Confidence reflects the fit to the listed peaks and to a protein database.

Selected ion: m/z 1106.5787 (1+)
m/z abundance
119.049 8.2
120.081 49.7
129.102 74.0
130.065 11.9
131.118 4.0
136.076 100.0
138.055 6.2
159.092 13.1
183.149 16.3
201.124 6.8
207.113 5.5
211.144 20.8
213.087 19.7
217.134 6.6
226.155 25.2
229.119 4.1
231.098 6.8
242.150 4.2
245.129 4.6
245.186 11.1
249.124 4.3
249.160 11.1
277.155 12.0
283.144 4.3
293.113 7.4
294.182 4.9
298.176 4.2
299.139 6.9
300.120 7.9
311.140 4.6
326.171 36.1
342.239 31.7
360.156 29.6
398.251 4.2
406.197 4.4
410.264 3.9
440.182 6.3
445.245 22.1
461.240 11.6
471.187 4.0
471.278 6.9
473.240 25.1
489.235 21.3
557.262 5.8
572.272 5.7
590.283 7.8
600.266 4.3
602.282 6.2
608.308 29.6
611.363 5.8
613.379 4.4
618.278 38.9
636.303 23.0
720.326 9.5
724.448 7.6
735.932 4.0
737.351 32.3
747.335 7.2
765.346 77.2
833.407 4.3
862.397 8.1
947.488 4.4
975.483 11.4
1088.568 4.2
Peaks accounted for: 245.186 is y2 | 342.239 is y3 | 471.278 is y4 | 245.129 is b2 | 360.156 is b3 | 473.240 is b4 | 636.303 is b5 | 765.346 is b6 | 862.397 is b7 | 975.483 is b8 | 747.335 is b6-H2O | 217.134 is a2 | 445.245 is a4 | 608.308 is a5 | 737.351 is a6 | 947.488 is a8 | 1088.568 is prec-H2O | 183.149 is int(PI-CO) | 201.124 is int(DL-CO) | 211.144 is int(PI) | 213.087 is int(PD) | 229.119 is int(DL) | 249.160 is int(LY-CO) | 277.155 is int(LY) | 293.113 is int(YE) | 326.171 is int(PDL) | 406.197 is int(LYE) | 489.235 is int(PDLY) | 618.278 is int(PDLYE) | 120.081 is F immonium | 136.076 is Y immonium
Candidate: FPDLYEPIL
Assignment confidence: 99%
Modifications: none | Chemical formula: C55H79N9O15 | Theoretical neutral mass: 1105.5696 Da | Mass error: +1.7 ppm | Explained intensity: 70% | Bonds covered: 7 of 8 | Protein: Ubiquitin carboxyl-terminal hydrolase 38 (USP38, Q8NB14) | Protein's organism: Homo sapiens | Order not fixed by the main ion series: F1-P2

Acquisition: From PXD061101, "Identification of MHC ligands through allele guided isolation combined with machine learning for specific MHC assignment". Biological source: Homo sapiens. Sample details: strain: LP-1; material: cell line MHC class I immunopeptides; extract: 50% acetonitrile C18 elution. Digestion protocol: none (no protease). The instrument was Q Exactive, and the fragmentation method was HCD.